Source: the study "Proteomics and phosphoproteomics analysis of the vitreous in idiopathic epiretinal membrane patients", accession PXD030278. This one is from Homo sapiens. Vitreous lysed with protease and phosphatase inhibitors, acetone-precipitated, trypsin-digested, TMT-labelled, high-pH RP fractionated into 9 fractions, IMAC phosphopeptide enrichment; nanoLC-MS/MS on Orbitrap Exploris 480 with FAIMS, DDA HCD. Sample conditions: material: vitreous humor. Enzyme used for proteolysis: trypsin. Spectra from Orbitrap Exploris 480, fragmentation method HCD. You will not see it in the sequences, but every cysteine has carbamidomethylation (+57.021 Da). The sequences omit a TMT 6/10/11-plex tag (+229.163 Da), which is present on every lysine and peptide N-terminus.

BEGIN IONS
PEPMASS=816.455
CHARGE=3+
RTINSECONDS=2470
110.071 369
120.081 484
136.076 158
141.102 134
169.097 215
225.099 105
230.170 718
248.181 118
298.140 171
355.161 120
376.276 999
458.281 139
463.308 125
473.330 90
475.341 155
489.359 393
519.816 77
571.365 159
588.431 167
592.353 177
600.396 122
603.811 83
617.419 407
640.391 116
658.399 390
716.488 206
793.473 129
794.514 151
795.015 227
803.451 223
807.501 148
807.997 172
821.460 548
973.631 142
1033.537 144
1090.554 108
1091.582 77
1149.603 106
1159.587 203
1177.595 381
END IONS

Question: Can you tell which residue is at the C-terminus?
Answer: That is lysine (K).

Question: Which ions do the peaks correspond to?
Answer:
ion	m/z
y1	376.276
y2	489.359
y3	617.419
y4	716.488
y7	973.631
b2	458.281
b3	571.365
b4	658.399
b5	821.460
b7	1033.537
b8	1090.554
b9	1177.595
y3-NH3	600.396
b4-H2O	640.391
b5-H2O	803.451
b9-H2O	1159.587
a9	1149.603
internal PA-CO	141.102
internal PA	169.097
internal PAE	298.140
internal PAEG	355.161
Imm-Y	136.076
whole tag	230.170

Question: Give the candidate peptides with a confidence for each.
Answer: VELSYPDGSPAEGVTVQIK [very high]

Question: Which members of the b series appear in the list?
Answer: b2, b3, b4, b5, b7, b8 and b9.